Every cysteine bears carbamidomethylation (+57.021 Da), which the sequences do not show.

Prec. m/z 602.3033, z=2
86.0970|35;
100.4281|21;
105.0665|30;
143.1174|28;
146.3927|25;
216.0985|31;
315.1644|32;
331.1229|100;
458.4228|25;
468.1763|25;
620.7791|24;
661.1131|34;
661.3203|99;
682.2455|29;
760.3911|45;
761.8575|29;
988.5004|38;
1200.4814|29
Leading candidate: SQDLVDTAAQR - 90%
Elemental formula: C48H82N16O20
Monoisotopic mass: 1202.5891 Da
Error: +2.4 ppm
Cleavages seen: 4 of 10
Source protein: Collagen alpha-1(VII) chain (COL7A1, Q02388)
Position in protein: 152-162
Observed mass: 1202.592 Da
Fragment annotation:
86.0970 imm. L/I
216.0985 b(2)+
331.1229 b(3)+
661.3203 y(6)+
760.3911 y(7)+
988.5004 y(9)+

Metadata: This sample is of Homo sapiens origin. Proteins were cut into peptides with trypsin. Tandem mass spectra were obtained on Q Exactive.